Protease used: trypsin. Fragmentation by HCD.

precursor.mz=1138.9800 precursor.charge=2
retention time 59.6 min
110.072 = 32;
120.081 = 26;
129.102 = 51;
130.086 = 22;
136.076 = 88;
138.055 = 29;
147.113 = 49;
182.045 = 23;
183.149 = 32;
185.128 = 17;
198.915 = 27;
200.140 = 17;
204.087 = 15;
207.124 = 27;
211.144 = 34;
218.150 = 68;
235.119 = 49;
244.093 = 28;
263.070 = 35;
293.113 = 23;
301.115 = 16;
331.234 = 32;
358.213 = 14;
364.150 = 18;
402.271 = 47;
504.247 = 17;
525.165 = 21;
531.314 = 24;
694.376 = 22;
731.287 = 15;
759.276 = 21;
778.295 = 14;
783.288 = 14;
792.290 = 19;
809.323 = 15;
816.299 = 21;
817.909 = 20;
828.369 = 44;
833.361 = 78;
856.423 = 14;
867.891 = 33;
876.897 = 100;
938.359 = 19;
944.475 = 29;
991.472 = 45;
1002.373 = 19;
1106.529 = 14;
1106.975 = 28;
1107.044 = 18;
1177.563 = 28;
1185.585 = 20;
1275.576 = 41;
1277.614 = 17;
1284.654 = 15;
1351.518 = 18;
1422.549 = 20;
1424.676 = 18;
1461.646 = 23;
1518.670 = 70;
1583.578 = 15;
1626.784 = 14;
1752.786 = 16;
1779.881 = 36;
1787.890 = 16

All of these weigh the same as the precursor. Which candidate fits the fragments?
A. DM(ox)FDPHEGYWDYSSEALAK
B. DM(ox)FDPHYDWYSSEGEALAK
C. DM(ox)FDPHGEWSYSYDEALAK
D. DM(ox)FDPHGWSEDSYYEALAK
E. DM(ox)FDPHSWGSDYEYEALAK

DM(ox)FDPHGWSEDSYYEALAK, labeled D. Ion types: b and y; matched: 13 for A, 13 for B, 15 for C, 20 for D and 16 for E.

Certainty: 0.99
Peak assignments: 876.90 [y15(2+)] | 136.08 [Imm-Y] | 1518.67 [y13] | 218.15 [y2] | 129.10 [y1-H2O] | 147.11 [y1] | 235.12 [internal PH] | 402.27 [y4] | 828.37 [y14(2+)] | 1275.58 [y11] | 263.07 [b2] | 867.89 [y15-H2O(2+)] | 331.23 [y3] | 110.07 [Imm-H] | 944.48 [y8] | 1106.98 [prec-CH4SO(2+)] | 207.12 [internal PH-CO] | 120.08 [Imm-F] | 531.31 [y5] | 293.11 [internal YE] | 1461.65 [y12] | 694.38 [y6] | 130.09 [y1-NH3] | 525.17 [b4] | 759.28 [b6] | 816.30 [b7] | 792.29 [b13(2+)] | 1002.37 [b8] | 364.15 [internal YEA] | 185.13 [internal AL] | 200.14 [y2-H2O] | 1752.79 [y15] | 731.29 [a6] | 1583.58 [b13] | 783.29 [b13-H2O(2+)]